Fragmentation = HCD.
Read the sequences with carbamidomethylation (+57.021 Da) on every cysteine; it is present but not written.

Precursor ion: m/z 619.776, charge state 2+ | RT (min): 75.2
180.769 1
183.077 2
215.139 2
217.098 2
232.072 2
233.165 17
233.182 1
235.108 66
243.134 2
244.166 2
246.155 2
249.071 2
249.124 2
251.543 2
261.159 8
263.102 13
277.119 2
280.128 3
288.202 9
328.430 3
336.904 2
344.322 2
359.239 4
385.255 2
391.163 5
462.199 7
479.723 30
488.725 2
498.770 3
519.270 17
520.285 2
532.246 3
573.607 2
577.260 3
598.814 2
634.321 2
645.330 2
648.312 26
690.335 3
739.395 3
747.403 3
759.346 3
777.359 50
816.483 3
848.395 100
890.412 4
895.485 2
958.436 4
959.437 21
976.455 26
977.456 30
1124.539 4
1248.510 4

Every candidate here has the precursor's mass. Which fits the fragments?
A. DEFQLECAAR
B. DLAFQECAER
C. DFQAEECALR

DFQAEECALR, option C. Matched b and y ions stand at 1 for A, 0 for B and 11 for C.

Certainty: 0.99
Explained peaks:
a2	235.108
b2	263.102
y2	288.202
y3	359.239
b3	391.163
b4	462.199
y8-H2O^2	479.723
y8^2	488.725
y4	519.270
y5	648.312
y6-H2O	759.346
y6	777.359
y7	848.395
y8-H2O	958.436
y8-NH3	959.437
y8	976.455
y8 13C	977.456